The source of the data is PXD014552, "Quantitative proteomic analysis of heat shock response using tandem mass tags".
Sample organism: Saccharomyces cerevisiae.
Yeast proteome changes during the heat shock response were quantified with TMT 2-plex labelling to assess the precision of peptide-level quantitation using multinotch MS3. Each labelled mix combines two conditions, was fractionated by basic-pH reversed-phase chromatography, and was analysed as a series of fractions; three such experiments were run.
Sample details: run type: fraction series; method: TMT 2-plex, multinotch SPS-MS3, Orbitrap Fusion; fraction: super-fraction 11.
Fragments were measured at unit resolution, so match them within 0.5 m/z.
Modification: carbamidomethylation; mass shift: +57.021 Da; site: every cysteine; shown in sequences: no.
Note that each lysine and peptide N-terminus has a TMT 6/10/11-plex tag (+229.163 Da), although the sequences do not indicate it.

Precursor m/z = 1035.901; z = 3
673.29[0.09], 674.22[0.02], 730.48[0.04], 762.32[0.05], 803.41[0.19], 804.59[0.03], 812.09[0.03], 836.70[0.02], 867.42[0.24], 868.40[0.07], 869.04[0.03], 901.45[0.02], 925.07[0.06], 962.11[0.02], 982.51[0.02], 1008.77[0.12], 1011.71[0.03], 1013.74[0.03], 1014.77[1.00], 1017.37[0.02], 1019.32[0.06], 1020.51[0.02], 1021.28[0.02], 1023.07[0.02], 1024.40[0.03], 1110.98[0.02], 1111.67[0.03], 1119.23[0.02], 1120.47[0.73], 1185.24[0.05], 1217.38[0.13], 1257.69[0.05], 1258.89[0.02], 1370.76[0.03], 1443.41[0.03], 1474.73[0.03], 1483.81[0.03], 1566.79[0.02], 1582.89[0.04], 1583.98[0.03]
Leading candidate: unidentified